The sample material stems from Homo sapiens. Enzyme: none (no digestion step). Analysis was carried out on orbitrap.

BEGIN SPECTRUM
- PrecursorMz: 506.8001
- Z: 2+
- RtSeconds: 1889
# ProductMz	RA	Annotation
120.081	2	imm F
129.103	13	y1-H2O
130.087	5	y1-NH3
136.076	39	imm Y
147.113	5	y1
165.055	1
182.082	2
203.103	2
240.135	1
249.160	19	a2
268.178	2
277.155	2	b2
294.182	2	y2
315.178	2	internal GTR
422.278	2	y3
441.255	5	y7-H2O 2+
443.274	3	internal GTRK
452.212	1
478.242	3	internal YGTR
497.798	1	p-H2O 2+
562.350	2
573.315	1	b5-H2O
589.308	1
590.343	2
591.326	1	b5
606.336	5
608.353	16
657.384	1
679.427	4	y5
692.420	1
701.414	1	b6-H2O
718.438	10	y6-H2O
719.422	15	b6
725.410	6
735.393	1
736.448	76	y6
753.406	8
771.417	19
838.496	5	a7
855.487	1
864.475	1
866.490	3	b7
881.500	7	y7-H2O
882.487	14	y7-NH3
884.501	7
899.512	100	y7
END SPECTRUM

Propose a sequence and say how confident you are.
IYGTRKFK
P(correct): 99%
Runners-up: nothing close

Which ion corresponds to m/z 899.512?
m/z 899.512 is y7: the last 7 residues (YGTRKFK), charge 1+.

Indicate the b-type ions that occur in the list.
b2, b5, b6 and b7.